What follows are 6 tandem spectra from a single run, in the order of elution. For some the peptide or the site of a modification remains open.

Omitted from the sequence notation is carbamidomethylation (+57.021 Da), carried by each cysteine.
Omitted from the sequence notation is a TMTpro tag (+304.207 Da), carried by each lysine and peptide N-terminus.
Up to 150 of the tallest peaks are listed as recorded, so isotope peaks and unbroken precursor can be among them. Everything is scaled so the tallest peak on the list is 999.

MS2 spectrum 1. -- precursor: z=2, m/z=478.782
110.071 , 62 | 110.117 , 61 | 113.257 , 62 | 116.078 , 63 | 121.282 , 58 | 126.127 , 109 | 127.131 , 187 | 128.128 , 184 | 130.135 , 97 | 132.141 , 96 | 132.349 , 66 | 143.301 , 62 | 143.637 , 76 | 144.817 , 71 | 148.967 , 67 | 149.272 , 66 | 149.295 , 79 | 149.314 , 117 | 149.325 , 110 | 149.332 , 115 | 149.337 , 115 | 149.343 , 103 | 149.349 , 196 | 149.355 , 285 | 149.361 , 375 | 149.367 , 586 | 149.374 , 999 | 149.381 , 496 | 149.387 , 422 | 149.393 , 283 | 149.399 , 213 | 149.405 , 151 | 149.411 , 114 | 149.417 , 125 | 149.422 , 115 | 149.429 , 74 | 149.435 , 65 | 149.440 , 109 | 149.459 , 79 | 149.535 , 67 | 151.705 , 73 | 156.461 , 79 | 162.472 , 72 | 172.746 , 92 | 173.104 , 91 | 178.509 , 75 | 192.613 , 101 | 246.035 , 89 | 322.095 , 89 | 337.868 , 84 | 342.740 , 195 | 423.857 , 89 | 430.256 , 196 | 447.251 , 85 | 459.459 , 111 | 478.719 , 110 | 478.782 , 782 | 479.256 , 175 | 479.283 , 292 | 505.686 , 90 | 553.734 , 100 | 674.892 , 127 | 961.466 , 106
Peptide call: no confident match
Observed mass: 955.549 Da

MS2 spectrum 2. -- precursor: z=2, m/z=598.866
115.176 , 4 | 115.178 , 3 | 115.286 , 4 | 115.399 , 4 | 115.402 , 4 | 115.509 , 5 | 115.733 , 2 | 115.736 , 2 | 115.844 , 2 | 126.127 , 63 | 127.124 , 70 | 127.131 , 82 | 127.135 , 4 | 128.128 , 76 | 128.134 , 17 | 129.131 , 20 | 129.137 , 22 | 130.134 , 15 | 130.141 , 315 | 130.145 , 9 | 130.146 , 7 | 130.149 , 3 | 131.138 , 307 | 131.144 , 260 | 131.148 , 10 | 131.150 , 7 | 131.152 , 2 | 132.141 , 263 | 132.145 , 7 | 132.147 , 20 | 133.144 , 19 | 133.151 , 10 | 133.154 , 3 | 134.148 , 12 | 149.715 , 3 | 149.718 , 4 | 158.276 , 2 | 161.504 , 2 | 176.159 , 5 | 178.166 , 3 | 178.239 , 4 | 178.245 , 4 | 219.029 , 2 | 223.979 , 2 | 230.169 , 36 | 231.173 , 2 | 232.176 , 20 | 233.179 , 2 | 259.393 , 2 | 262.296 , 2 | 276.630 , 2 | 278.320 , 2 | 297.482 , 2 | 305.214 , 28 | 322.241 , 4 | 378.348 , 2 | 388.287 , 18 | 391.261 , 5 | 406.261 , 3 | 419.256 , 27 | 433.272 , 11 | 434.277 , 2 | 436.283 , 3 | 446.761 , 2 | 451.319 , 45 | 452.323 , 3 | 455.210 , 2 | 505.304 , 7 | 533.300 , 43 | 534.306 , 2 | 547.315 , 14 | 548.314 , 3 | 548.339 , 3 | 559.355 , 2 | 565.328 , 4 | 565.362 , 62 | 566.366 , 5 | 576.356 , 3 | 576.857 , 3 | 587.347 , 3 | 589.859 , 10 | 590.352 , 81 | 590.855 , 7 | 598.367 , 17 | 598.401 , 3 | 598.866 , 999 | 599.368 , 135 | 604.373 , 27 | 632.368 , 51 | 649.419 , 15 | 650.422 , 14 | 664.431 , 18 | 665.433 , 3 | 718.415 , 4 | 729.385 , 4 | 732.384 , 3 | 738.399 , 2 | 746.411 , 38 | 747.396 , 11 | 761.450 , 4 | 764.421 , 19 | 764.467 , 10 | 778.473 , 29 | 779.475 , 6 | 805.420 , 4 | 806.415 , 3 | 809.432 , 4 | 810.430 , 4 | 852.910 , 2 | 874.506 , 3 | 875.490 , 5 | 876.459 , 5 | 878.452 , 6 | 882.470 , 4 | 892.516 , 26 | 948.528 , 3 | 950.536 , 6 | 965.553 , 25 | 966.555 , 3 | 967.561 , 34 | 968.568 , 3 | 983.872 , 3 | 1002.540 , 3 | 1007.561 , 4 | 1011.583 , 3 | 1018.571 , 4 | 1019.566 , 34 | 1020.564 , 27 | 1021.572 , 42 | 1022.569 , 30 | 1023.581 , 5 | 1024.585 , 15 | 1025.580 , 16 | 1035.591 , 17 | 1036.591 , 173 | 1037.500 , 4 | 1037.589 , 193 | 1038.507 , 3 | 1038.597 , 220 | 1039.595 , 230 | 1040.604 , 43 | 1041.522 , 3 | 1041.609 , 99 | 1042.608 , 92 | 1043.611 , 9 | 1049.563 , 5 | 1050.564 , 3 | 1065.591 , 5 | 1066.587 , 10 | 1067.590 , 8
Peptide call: unassigned
Observed mass: 1195.717 Da

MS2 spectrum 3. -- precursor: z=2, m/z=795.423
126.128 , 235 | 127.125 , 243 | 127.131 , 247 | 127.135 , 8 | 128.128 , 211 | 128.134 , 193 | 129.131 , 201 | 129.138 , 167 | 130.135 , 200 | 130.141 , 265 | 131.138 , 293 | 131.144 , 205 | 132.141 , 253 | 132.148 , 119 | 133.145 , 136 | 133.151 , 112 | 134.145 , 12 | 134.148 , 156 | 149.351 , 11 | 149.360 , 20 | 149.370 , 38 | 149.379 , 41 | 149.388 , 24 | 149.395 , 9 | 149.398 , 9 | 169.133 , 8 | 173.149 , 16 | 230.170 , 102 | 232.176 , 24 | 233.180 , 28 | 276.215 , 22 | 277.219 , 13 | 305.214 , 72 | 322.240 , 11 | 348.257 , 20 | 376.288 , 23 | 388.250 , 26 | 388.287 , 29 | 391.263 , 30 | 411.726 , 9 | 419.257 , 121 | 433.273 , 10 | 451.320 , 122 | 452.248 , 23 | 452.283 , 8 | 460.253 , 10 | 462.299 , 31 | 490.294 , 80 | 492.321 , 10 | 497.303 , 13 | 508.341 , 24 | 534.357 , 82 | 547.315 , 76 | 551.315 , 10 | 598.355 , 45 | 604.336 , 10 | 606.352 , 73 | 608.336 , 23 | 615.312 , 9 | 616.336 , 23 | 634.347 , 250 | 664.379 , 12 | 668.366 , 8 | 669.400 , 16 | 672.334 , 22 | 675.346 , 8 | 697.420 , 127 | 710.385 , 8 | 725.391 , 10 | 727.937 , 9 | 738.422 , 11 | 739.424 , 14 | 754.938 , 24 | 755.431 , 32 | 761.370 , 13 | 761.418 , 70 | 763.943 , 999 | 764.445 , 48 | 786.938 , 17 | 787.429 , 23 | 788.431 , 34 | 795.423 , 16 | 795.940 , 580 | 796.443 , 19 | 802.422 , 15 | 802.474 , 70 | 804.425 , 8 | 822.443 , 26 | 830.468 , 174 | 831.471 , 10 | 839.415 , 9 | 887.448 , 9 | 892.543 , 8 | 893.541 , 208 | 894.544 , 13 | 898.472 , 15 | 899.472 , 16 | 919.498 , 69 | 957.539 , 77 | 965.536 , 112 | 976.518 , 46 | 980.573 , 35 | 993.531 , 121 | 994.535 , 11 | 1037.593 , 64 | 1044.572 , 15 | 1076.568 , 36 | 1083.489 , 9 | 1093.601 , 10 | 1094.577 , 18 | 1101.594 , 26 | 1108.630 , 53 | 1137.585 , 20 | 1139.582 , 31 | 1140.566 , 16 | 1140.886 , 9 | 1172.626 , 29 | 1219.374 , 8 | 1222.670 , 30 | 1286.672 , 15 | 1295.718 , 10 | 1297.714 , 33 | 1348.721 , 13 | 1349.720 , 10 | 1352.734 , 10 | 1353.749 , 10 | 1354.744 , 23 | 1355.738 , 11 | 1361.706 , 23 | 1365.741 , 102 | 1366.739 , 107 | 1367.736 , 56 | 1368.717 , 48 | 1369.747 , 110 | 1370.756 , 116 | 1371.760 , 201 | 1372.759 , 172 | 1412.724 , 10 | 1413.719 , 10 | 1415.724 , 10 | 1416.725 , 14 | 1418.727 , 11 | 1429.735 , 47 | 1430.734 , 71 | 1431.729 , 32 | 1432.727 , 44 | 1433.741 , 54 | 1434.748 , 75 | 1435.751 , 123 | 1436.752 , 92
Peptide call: none found
Observed mass: 1588.831 Da

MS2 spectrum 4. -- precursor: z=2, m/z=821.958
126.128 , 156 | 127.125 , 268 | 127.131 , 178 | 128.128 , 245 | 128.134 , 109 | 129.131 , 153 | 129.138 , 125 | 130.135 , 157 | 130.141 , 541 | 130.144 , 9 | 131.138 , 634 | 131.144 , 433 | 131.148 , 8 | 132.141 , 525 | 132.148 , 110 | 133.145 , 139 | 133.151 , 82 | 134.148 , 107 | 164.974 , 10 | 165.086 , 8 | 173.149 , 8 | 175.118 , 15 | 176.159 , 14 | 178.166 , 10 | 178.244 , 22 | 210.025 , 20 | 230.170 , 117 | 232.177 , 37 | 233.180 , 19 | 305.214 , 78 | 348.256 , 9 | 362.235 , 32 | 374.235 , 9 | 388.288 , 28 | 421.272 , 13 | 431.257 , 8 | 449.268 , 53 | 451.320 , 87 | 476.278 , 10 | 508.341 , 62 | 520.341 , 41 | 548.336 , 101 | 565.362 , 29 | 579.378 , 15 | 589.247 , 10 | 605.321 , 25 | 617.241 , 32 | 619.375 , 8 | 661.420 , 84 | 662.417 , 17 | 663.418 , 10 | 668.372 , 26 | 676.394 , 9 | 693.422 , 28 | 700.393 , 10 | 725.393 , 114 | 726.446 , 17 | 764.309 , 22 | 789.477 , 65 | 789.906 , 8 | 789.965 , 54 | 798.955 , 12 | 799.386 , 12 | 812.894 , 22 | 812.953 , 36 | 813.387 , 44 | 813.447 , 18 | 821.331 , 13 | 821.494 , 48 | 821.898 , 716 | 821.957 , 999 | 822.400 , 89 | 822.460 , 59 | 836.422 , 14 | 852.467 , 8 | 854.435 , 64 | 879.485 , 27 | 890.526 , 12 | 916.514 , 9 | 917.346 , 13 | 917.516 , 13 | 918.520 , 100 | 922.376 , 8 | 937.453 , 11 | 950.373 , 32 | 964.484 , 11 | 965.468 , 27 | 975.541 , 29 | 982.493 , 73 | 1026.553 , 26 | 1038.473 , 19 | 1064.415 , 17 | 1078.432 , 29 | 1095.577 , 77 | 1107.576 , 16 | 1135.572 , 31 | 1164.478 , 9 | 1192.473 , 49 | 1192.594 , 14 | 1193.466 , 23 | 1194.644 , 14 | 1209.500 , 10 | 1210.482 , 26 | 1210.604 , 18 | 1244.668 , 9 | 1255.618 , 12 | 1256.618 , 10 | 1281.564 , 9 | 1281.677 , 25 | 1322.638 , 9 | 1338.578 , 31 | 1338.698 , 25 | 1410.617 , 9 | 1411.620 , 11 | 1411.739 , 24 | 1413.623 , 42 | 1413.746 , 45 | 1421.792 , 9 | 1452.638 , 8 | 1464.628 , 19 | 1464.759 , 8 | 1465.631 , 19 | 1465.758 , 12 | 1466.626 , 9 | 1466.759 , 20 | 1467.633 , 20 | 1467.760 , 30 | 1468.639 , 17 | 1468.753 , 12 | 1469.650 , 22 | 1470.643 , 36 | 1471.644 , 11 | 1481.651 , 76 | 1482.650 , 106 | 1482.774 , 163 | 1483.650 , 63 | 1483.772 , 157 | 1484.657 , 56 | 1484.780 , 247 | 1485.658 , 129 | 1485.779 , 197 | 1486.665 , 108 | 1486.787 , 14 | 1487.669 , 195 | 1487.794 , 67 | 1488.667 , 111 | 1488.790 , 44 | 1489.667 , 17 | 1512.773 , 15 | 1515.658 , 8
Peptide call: IFLCHCGK
Chance of being right: 45%
Observed mass: 1641.901 Da
Matched peaks: 126.128 -> reporter; 127.125 -> reporter; 127.131 -> reporter; 128.128 -> reporter; 128.134 -> reporter; 129.131 -> reporter; 129.138 -> reporter; 130.135 -> reporter; 130.141 -> reporter; 130.144 -> reporter; 131.138 -> reporter; 131.144 -> reporter; 131.148 -> reporter; 132.141 -> reporter; 132.148 -> reporter; 133.145 -> reporter; 133.151 -> reporter; 134.148 -> reporter; 305.214 -> intact tag; 451.320 -> y1; 508.341 -> y2; 565.362 -> b2; 668.372 -> y3; 812.953 -> precursor-H2O 2+; 813.447 -> precursor-H2O 2+ isotope; 821.957 -> precursor 2+; 822.460 -> precursor 2+ isotope; 965.468 -> y5; 975.541 -> b5; 1107.576 -> a6; 1135.572 -> b6; 1192.594 -> b7

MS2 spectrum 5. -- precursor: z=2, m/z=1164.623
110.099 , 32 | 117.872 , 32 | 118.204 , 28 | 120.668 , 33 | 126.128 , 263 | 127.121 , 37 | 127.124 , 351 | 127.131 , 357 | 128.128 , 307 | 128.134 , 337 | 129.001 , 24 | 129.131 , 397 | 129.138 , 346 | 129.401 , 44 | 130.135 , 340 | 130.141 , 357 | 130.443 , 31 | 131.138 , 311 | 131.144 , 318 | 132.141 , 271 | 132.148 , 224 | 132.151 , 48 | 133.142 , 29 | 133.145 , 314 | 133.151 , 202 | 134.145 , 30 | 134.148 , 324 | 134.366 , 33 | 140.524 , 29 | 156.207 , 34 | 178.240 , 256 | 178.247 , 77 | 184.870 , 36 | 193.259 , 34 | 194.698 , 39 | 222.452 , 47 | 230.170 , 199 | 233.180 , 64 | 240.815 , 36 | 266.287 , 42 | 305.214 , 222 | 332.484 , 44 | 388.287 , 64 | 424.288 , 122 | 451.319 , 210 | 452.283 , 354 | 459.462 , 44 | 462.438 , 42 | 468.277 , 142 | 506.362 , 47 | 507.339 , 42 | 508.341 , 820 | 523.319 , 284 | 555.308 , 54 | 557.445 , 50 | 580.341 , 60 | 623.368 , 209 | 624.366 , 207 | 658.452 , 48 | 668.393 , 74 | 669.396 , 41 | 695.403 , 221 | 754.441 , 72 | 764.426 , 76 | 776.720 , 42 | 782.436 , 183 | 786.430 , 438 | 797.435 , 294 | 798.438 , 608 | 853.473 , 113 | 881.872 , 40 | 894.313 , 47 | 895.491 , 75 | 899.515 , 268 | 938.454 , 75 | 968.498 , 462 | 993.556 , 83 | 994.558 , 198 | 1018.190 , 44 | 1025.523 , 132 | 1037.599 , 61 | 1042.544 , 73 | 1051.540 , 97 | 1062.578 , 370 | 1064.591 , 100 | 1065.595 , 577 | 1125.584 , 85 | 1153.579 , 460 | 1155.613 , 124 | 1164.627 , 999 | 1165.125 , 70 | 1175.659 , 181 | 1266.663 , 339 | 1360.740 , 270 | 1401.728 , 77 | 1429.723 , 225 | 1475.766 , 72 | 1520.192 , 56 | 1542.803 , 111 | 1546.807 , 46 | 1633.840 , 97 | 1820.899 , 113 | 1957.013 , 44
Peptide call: FATASADGQIYIYDGK
Chance of being right: 99%
Modified residues: only the fixed ones
Observed mass: 2327.231 Da
Matched peaks: 126.128 -> reporter; 127.121 -> reporter; 127.124 -> reporter; 127.131 -> reporter; 128.128 -> reporter; 128.134 -> reporter; 129.131 -> reporter; 129.138 -> reporter; 130.135 -> reporter; 130.141 -> reporter; 131.138 -> reporter; 131.144 -> reporter; 132.141 -> reporter; 132.148 -> reporter; 132.151 -> reporter; 133.142 -> reporter; 133.145 -> reporter; 133.151 -> reporter; 134.145 -> reporter; 134.148 -> reporter; 305.214 -> intact tag; 424.288 -> a1; 451.319 -> y1; 452.283 -> b1; 508.341 -> y2; 523.319 -> b2; 623.368 -> y3; 695.403 -> b4; 754.441 -> a5; 764.426 -> b5-H2O; 782.436 -> b5; 786.430 -> y4; 853.473 -> b6; 899.515 -> y5; 968.498 -> b7; 1025.523 -> b8; 1062.578 -> y6; 1125.584 -> a9; 1153.579 -> b9; 1155.613 -> precursor-H2O 2+; 1164.627 -> precursor 2+; 1165.125 -> precursor 2+ isotope; 1175.659 -> y7; 1266.663 -> b10; 1360.740 -> y9; 1401.728 -> a11; 1429.723 -> b11; 1475.766 -> y10; 1542.803 -> b12; 1546.807 -> y11; 1633.840 -> y12; 1820.899 -> b14

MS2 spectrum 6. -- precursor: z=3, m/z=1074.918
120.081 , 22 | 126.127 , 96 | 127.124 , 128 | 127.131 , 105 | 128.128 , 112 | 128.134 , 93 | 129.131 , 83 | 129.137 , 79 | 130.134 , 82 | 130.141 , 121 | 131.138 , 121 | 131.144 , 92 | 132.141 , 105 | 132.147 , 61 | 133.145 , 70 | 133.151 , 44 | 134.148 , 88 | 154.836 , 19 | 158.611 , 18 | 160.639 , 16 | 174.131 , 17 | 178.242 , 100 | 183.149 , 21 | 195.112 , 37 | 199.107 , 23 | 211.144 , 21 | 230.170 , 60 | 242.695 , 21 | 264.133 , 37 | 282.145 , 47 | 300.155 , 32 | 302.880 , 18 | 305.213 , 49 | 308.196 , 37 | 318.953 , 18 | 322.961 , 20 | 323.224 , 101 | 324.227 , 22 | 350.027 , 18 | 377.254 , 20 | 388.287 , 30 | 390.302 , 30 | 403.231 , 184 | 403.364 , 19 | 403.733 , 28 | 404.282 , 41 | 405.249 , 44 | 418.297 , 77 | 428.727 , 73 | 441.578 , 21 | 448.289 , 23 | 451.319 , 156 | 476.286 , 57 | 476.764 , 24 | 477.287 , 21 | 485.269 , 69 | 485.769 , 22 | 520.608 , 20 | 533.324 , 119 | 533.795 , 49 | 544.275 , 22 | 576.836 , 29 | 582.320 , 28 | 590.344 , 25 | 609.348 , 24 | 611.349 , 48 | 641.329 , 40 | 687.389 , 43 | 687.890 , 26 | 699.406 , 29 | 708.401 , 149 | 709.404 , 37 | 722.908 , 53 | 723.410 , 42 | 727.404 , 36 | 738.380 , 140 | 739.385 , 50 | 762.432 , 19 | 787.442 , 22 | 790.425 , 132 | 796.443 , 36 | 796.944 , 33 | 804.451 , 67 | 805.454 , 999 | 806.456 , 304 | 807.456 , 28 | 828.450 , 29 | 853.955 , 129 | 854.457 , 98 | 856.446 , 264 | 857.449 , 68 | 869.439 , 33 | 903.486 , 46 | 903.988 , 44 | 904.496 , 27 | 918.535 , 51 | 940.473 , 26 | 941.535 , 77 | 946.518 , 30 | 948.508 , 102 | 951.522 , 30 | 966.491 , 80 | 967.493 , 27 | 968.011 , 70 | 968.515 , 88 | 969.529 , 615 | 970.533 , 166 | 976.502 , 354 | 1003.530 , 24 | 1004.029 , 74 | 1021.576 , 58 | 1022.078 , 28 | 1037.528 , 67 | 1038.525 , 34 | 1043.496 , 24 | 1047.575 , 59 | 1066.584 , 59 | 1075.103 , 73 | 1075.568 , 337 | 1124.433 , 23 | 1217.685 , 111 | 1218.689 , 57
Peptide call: LDGHELPPPIAFDVEAPTTLPPCK
Chance of being right: 99%
Modified residues: only the fixed ones
Observed mass: 3221.732 Da
Matched peaks: 120.081 -> immonium F; 126.127 -> reporter; 127.124 -> reporter; 127.131 -> reporter; 128.128 -> reporter; 128.134 -> reporter; 129.131 -> reporter; 129.137 -> reporter; 130.134 -> reporter; 130.141 -> reporter; 131.138 -> reporter; 131.144 -> reporter; 132.141 -> reporter; 132.147 -> reporter; 133.145 -> reporter; 133.151 -> reporter; 134.148 -> reporter; 183.149 -> internal-LP-CO; 195.112 -> internal-PP; 199.107 -> internal-PT; 211.144 -> internal-LP; 282.145 -> internal-VEA-H2O; 300.155 -> internal-VEA; 305.213 -> intact tag; 308.196 -> internal-LPP; 390.302 -> a1; 403.231 -> y4 2+; 403.733 -> y4 2+ isotope; 405.249 -> internal-LPPP; 418.297 -> b1; 428.727 -> b5 2+; 451.319 -> y1; 476.286 -> internal-PPPIA; 477.287 -> internal-PPPIA isotope; 485.269 -> b6 2+; 485.769 -> b6 2+ isotope; 533.324 -> b2; 533.795 -> b7 2+; 544.275 -> internal-PIAFD; 582.320 -> b8 2+; 590.344 -> b3; 609.348 -> y8 2+; 611.349 -> y2; 641.329 -> internal-PPIAFD; 687.389 -> b10 2+; 687.890 -> b10 2+ isotope; 699.406 -> a4; 708.401 -> y3; 709.404 -> y3 isotope; 722.908 -> b11 2+; 723.410 -> b11 2+ isotope; 727.404 -> b4; 787.442 -> b12-H2O 2+; 796.443 -> b12 2+; 796.944 -> b12 2+ isotope; 805.454 -> y4; 806.456 -> y4 isotope; 807.456 -> y4 2nd isotope; 828.450 -> a5; 853.955 -> b13 2+; 854.457 -> b13 2+ isotope; 856.446 -> b5; 857.449 -> b5 isotope; 903.486 -> b14 2+; 903.988 -> b14 2+ isotope; 904.496 -> b14 2+ 2nd isotope; 918.535 -> y5; 941.535 -> a6; 951.522 -> b6-H2O; 968.011 -> b15 2+; 968.515 -> b15 2+ isotope; 969.529 -> b6; 970.533 -> b6 isotope; 1003.530 -> b16 2+; 1066.584 -> b7; 1217.685 -> y8; 1218.689 -> y8 isotope

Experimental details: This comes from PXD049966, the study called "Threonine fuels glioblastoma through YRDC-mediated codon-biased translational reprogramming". Organism(s): Homo sapiens. Cell pellets lysed in NP-40 buffer with protease and phosphatase inhibitors; 50 µg protein trypsin-digested, TMTpro labelled, fractionated, and analysed on an Orbitrap Fusion Lumos with MS2 acquisition. Sample conditions: strain: GSC456; material: glioblastoma stem cells; health: glioblastoma; fraction: 04. Cleavage enzyme: trypsin. MS/MS on Orbitrap Fusion Lumos, fragmentation by HCD.